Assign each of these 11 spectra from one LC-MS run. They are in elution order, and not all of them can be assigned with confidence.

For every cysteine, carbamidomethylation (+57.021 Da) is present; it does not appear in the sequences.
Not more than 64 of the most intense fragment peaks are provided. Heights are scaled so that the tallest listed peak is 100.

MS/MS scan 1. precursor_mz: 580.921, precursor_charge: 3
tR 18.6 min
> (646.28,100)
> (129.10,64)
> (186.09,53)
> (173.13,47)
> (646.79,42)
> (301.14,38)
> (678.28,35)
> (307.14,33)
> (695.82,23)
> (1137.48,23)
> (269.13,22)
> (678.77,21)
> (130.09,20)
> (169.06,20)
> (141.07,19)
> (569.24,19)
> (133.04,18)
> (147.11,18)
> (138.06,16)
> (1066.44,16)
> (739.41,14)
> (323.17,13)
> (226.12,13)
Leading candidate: ANTVAM(ox)ACERGEQCK
Certainty: strong, 90%
Explained peaks: 129.10 (y1-H2O); 130.09 (y1-NH3); 133.04 (C(cam) immonium); 147.11 (y1); 169.06 (b2-NH3); 186.09 (b2); 269.13 (b3-H2O); 307.14 (y2); 569.24 (y9 2+); 646.28 (y11-CH4SO 2+); 678.28 (y11 2+); 1066.44 (y8); 1137.48 (y9)

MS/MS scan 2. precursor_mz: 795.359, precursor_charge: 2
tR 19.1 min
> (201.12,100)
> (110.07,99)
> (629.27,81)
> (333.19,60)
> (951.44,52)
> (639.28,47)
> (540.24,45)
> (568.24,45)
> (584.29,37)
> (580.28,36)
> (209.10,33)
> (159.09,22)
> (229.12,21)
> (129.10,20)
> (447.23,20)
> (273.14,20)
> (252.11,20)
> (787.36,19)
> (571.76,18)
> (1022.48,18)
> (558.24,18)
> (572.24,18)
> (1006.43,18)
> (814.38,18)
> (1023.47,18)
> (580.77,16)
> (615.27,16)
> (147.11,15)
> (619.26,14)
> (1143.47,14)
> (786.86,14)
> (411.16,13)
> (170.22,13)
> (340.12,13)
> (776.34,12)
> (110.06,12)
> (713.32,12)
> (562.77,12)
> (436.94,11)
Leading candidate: DISDHAHTEHNWK
Certainty: very strong, 99%
Explained peaks: 110.07 (H immonium); 129.10 (y1-H2O); 147.11 (y1); 159.09 (W immonium); 201.12 (a2); 209.10 (internal-HA); 229.12 (b2); 252.11 (internal-HN); 333.19 (y2); 340.12 (internal-SDH); 411.16 (internal-SDHA); 447.23 (y3); 540.24 (a5); 568.24 (b5); 571.76 (y9-NH3 2+); 572.24 (b10 2+); 580.28 (y9 2+); 584.29 (y4); 629.27 (b11 2+); 639.28 (b6); 776.34 (b7); 786.86 (precursor-NH3 2+); 787.36 (precursor-NH3 2+ isotope); 814.38 (y6); 951.44 (y7); 1006.43 (b9); 1022.48 (y8); 1143.47 (b10)

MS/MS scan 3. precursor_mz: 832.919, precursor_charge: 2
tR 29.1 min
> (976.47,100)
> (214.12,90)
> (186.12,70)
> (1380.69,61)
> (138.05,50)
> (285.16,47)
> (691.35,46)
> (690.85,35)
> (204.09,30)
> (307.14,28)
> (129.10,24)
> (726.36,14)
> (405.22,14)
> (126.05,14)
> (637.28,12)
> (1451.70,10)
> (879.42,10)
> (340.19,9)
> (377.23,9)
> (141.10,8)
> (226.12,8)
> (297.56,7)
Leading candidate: NVAPGLHPNKGSWCK
Certainty: strong, 90%
Explained peaks: 129.10 (y1-H2O); 186.12 (a2); 214.12 (b2); 226.12 (internal-APG); 285.16 (b3); 307.14 (y2); 405.22 (internal-PGLH); 637.28 (y5); 690.85 (y12 2+); 691.35 (y12 2+ isotope); 726.36 (y13 2+); 879.42 (y7); 976.47 (y8); 1380.69 (y12)

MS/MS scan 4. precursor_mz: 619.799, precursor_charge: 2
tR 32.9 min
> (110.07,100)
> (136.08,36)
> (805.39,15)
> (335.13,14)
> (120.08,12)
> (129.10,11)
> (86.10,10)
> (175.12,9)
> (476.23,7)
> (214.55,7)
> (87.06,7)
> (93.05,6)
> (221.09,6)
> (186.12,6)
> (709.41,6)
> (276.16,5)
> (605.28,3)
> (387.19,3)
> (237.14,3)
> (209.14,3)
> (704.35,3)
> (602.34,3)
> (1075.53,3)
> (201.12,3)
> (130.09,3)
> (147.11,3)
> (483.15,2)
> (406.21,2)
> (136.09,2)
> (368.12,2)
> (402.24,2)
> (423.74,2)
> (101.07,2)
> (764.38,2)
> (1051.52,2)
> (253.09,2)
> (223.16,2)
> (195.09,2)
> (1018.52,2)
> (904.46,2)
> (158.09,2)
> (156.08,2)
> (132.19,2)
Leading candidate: YGNVTVEAEEK
Certainty: very strong, 99%
Explained peaks: 87.06 (N immonium); 129.10 (y1-H2O); 130.09 (y1-NH3); 136.08 (Y immonium); 147.11 (y1); 221.09 (b2); 276.16 (y2); 335.13 (b3); 387.19 (y3-H2O); 476.23 (y4); 605.28 (y5); 704.35 (y6); 805.39 (y7); 904.46 (y8); 1018.52 (y9); 1075.53 (y10)

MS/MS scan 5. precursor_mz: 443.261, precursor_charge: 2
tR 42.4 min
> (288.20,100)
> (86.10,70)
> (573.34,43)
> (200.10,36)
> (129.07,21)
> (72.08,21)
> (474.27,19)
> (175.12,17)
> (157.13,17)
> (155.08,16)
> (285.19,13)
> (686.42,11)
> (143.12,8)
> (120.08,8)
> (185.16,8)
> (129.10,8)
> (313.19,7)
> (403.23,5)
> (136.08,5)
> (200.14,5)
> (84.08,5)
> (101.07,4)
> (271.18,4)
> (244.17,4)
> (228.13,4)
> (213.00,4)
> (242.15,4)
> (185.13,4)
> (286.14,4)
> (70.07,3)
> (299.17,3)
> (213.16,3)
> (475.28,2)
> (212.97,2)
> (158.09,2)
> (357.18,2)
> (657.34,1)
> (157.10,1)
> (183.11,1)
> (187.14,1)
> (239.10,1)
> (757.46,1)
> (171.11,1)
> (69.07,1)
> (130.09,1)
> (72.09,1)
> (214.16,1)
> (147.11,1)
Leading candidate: AGAIVADIR
Certainty: very strong, 99%
Explained peaks: 72.08 (V immonium); 86.10 (L/I immonium); 101.07 (a2); 129.07 (b2); 143.12 (internal-VA-CO); 157.13 (internal-AI-CO); 158.09 (y1-NH3); 171.11 (internal-VA); 175.12 (y1); 185.13 (internal-AI); 185.16 (internal-IV-CO); 200.10 (b3); 213.16 (internal-IV); 242.15 (internal-GAI); 271.18 (y2-NH3); 285.19 (a4); 286.14 (internal-VAD); 288.20 (y2); 313.19 (b4); 403.23 (y3); 474.27 (y4); 573.34 (y5); 686.42 (y6); 757.46 (y7)

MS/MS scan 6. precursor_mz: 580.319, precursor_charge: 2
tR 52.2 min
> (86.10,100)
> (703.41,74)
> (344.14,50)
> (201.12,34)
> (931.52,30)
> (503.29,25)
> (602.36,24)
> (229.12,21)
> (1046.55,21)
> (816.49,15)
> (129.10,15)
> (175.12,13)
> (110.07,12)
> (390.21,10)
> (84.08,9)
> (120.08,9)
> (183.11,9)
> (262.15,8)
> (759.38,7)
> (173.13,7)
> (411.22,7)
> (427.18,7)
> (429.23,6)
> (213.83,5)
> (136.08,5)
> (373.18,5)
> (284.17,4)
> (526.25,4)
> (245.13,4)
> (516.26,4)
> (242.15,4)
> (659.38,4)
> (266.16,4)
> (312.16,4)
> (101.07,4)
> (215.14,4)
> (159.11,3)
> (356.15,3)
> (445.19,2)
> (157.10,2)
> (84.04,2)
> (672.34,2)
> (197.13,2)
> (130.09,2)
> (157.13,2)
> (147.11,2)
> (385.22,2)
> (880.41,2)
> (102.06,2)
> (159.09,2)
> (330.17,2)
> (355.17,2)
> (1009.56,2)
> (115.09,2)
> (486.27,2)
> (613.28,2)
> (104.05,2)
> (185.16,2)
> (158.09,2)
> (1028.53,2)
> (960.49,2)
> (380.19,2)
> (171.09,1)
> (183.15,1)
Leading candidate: IDDITVIQSR
Certainty: very strong, 99%
Explained peaks: 84.04 (Q-NH3 immonium); 86.10 (L/I immonium); 101.07 (Q immonium); 158.09 (y1-NH3); 175.12 (y1); 197.13 (internal-IT-H2O); 201.12 (a2); 215.14 (internal-IT); 229.12 (b2); 242.15 (internal-IQ); 245.13 (y2-NH3); 262.15 (y2); 312.16 (internal-DIT-H2O); 330.17 (internal-DIT); 344.14 (b3); 373.18 (y3-NH3); 390.21 (y3); 429.23 (internal-DITV); 486.27 (y4-NH3); 503.29 (y4); 602.36 (y5); 703.41 (y6); 816.49 (y7); 931.52 (y8); 1028.53 (y9-H2O); 1046.55 (y9)

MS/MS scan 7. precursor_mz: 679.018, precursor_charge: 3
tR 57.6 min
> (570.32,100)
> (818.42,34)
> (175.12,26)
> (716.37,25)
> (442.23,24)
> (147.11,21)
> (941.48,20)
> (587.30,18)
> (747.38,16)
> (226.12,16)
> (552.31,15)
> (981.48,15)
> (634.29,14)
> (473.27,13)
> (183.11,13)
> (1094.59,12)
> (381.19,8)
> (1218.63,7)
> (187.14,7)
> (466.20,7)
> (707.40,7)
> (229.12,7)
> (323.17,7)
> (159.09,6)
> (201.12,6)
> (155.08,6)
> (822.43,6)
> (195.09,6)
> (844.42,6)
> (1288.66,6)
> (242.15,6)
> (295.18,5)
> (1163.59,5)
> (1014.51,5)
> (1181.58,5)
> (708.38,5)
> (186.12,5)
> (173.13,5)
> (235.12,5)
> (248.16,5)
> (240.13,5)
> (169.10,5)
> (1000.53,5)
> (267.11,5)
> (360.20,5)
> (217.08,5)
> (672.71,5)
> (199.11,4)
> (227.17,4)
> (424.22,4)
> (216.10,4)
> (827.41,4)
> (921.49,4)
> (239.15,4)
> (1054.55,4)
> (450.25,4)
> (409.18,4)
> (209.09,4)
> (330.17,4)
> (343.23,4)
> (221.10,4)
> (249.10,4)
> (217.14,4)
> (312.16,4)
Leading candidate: AAEHGPALAYLSFHPPGATK
Certainty: very strong, 99%
Explained peaks: 147.11 (y1); 155.08 (internal-GP); 169.10 (internal-PA); 173.13 (internal-LS-CO); 183.11 (internal-LS-H2O); 195.09 (internal-HG); 201.12 (internal-LS); 226.12 (internal-GPA); 248.16 (y2); 249.10 (internal-EH-H2O); 267.11 (internal-EH); 381.19 (a4); 409.18 (b4); 424.22 (internal-PPGAT); 466.20 (b5); 473.27 (y5); 552.31 (y6-H2O); 570.32 (y6); 634.29 (b7); 747.38 (b8); 818.42 (b9); 941.48 (y9); 981.48 (b10); 1054.55 (y10); 1163.59 (b12-H2O); 1181.58 (b12); 1288.66 (y12)

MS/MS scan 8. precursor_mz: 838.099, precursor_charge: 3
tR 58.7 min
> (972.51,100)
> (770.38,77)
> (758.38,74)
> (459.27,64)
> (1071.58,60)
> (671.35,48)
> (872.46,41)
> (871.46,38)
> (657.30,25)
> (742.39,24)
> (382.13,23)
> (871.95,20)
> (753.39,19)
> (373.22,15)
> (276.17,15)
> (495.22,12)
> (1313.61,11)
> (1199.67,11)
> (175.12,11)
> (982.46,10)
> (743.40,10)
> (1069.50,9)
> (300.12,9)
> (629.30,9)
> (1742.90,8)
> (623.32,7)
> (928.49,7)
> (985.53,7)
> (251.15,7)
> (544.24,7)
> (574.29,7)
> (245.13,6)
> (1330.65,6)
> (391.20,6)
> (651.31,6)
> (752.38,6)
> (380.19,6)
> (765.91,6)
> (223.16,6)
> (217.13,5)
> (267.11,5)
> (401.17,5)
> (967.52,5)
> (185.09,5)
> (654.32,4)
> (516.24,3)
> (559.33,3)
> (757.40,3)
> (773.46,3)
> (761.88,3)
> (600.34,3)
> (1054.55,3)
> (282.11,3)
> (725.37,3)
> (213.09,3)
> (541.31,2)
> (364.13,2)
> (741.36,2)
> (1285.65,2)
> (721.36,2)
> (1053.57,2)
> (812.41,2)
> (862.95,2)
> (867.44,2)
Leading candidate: FKDEHIPDSPFKVTISPDGGVAR
Certainty: very strong, 99%
Explained peaks: 175.12 (y1); 185.09 (internal-SP); 213.09 (internal-PD); 217.13 (internal-PF-CO); 223.16 (internal-HI-CO); 245.13 (internal-PF); 251.15 (internal-HI); 267.11 (internal-EH); 276.17 (b2); 282.11 (internal-PDS-H2O); 300.12 (internal-PDS); 364.13 (internal-DEH-H2O); 373.22 (internal-PFK); 380.19 (internal-EHI); 382.13 (internal-DEH); 391.20 (b3); 459.27 (y5); 495.22 (internal-DEHI); 544.24 (internal-PDSPF); 574.29 (y6); 600.34 (y12 2+); 629.30 (a5); 654.32 (y7-NH3); 657.30 (b5); 671.35 (y7); 721.36 (b12 2+); 741.36 (y8-NH3); 742.39 (a6); 752.38 (b6-H2O); 757.40 (y15-NH3 2+); 758.38 (y8); 761.88 (b13-H2O 2+); 765.91 (y15 2+); 770.38 (b6); 812.41 (b14-H2O 2+); 862.95 (y17-H2O 2+); 867.44 (b7); 871.46 (y9); 871.95 (y17 2+); 928.49 (y18 2+); 972.51 (y10); 982.46 (b8); 1053.57 (y11-H2O); 1054.55 (y11-NH3); 1069.50 (b9); 1071.58 (y11); 1199.67 (y12); 1313.61 (b11); 1742.90 (y17)

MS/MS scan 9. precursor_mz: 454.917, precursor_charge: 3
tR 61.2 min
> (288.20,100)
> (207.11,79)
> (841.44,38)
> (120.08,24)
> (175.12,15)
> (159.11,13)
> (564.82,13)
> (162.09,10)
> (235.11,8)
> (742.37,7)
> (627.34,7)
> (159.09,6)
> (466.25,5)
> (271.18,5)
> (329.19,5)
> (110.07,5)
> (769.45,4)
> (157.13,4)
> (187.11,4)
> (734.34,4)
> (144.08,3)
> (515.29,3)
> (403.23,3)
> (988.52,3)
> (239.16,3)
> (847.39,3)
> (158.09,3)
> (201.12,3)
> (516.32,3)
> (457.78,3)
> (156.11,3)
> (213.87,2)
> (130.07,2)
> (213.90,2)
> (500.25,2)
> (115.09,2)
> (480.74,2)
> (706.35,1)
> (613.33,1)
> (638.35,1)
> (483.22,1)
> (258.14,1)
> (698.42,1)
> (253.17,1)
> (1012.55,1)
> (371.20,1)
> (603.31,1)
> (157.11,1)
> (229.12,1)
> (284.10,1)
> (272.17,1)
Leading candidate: SFVDREIIDIR
Certainty: very strong, 99%
Explained peaks: 120.08 (F immonium); 157.11 (y1-H2O); 158.09 (y1-NH3); 175.12 (y1); 201.12 (internal-ID-CO); 207.11 (a2); 229.12 (internal-ID); 235.11 (b2); 271.18 (y2-NH3); 288.20 (y2); 371.20 (internal-VDR); 403.23 (y3); 457.78 (y7 2+); 500.25 (internal-VDRE); 515.29 (y8 2+); 516.32 (y4); 564.82 (y9 2+); 638.35 (y10 2+); 734.34 (b6); 1012.55 (y8-NH3)

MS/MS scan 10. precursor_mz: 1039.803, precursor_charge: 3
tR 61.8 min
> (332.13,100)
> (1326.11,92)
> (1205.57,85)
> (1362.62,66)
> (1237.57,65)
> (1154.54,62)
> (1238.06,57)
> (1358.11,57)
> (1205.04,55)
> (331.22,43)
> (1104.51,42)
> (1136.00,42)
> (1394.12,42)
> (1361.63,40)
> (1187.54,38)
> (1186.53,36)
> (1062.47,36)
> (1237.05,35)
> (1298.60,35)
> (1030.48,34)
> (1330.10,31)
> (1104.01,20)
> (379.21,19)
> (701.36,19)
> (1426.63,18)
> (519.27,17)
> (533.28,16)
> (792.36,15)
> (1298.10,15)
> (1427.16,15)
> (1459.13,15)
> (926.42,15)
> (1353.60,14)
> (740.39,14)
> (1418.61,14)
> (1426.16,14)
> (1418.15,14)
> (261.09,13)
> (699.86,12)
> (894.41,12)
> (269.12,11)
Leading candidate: AMEAGGQTTFCLQM(ox)ENMASQASPSIERR
Certainty: weak, 45%
Also possible: AMEAGGQTTFCLQMENM(ox)ASQASPSIERR [weak, 45%]
Same sequence; the site is what is uncertain.
Explained peaks, assuming the first: 331.22 (y2); 332.13 (b3); 379.21 (y6 2+); 740.39 (y6-NH3); 1030.48 (y18-CH4SO 2+); 1062.47 (y18 2+); 1104.01 (y19-CH4SO 2+); 1104.51 (y19-CH4SO 2+ isotope); 1136.00 (y19 2+); 1154.54 (y20-CH4SO 2+); 1186.53 (y20 2+); 1237.05 (y21 2+); 1358.11 (y24 2+)

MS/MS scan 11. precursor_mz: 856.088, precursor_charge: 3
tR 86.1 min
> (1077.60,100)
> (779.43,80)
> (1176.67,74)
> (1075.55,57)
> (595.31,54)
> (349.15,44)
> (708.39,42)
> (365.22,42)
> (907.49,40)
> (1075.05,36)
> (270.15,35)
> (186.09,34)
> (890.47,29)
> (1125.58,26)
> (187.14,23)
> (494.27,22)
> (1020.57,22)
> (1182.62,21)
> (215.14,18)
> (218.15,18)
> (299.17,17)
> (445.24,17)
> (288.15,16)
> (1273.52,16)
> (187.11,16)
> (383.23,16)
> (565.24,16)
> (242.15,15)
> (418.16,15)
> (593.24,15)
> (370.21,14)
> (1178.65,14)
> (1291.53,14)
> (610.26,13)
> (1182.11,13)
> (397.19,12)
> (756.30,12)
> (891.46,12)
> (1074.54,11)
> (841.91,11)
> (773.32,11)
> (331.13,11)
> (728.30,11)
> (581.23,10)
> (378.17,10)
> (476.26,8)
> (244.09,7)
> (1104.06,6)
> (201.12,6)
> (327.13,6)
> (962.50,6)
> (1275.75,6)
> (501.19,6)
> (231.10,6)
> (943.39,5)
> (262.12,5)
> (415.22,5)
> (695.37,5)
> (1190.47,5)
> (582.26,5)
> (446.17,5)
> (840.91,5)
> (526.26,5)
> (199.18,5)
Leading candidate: NAYGGFYSSQDTVVGLQALTEFAK
Certainty: very strong, 99%
Explained peaks: 186.09 (b2); 187.14 (internal-LT-CO); 201.12 (y2-NH3); 215.14 (internal-LT); 218.15 (y2); 231.10 (internal-TE); 242.15 (internal-LQ); 244.09 (internal-QD); 262.12 (internal-GGF); 299.17 (internal-GLQ); 331.13 (internal-SQD); 349.15 (b3); 365.22 (y3); 370.21 (internal-GLQA); 378.17 (internal-TEF); 415.22 (internal-DTVV); 445.24 (y8-H2O 2+); 446.17 (b5-NH3); 476.26 (y4-H2O); 494.27 (y4); 593.24 (b6-NH3); 595.31 (y5); 610.26 (b6); 708.39 (y6); 756.30 (b7-NH3); 773.32 (b7); 779.43 (y7); 890.47 (y8-NH3); 907.49 (y8); 1020.57 (y9); 1077.60 (y10); 1176.67 (y11); 1190.47 (b11); 1273.52 (b12-H2O); 1275.75 (y12); 1291.53 (b12)

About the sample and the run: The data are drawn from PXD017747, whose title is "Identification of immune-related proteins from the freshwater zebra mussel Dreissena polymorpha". Derived from Dreissena polymorpha. The peptides result from digestion with trypsin. Instrument | Q Exactive HF.